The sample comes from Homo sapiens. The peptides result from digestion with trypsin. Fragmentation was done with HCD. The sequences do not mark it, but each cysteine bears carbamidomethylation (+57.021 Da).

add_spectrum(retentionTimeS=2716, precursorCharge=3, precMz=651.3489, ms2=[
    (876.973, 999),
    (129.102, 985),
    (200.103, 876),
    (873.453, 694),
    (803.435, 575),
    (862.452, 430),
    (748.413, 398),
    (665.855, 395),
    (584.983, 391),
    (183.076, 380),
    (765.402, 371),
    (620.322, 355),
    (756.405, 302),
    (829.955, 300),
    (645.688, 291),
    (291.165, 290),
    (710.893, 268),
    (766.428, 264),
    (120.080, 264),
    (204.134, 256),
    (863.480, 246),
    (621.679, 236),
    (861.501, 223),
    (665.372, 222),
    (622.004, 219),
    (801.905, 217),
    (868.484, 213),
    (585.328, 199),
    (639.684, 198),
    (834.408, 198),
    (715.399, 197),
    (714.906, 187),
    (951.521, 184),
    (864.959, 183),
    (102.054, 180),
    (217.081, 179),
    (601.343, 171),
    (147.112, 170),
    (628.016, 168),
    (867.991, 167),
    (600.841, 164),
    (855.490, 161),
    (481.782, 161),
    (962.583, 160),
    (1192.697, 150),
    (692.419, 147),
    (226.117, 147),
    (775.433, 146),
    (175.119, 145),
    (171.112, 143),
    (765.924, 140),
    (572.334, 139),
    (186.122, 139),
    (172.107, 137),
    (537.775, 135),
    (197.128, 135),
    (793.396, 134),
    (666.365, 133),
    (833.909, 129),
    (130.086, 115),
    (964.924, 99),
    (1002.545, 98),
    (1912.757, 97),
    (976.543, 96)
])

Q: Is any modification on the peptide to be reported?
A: Nope.

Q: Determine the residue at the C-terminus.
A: Lysine (K)

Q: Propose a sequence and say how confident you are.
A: AQFGKDLTETLKSELSGK - 99%

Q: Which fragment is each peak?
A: imm. E at 102.054; imm. F at 120.080; y(1)-H2O at 129.102; y(1)-NH3 at 130.086; y(1) at 147.112; a(2) at 172.107; b(2)-NH3 at 183.076; y(2)-H2O at 186.122; b(2) at 200.103; y(2) at 204.134; y(3) at 291.165; y(9)^2 at 481.782; y(16)^3 at 584.983; y(6) at 620.322; y(7) at 748.413; y(14)-H2O^2 at 765.924; y(15)^2 at 803.435; y(8) at 861.501; y(16)^2 at 876.973